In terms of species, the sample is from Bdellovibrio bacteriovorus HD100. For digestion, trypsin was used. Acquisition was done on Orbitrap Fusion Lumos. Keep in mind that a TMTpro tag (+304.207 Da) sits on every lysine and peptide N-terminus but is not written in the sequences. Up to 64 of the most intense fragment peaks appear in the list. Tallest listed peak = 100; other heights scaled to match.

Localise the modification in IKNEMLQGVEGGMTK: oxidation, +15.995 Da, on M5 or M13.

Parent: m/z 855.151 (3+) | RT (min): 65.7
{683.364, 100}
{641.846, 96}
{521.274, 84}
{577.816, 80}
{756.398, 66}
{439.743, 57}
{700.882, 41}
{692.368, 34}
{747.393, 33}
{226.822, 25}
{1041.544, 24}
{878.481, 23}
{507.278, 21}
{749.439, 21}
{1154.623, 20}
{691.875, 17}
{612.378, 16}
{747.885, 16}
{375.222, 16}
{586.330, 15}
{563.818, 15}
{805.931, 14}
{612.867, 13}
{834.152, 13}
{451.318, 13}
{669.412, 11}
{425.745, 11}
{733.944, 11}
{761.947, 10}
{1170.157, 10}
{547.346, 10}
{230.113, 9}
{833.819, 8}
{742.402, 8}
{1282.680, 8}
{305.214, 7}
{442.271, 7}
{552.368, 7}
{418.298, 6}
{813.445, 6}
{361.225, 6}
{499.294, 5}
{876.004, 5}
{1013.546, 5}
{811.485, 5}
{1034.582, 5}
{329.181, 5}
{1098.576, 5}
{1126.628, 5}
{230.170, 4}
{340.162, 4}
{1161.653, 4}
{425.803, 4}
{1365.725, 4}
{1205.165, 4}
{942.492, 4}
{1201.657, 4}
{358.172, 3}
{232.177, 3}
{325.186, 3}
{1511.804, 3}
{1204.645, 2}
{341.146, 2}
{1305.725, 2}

The modification is located at M13, i.e. IKNEMLQGVEGGM(ox)TK. The ions b5++ at 612.867, b6++ at 669.412 and b8++ at 761.947 fit M13 and not M5.

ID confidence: very high
Peak labels: 612.87 b5++, 834.15 prec-CH4SO+++ isotope, 451.32 y1, 669.41 b6++, 761.95 b8++, 547.35 b4++, 833.82 prec-CH4SO+++, 305.21 cleaved tag, 552.37 y2, 418.30 b1, 813.45 y5, 876.00 b10++, 811.49 b9++, 1034.58 y8-CH4SO, 1098.58 y8, 425.80 b2++, 942.49 y6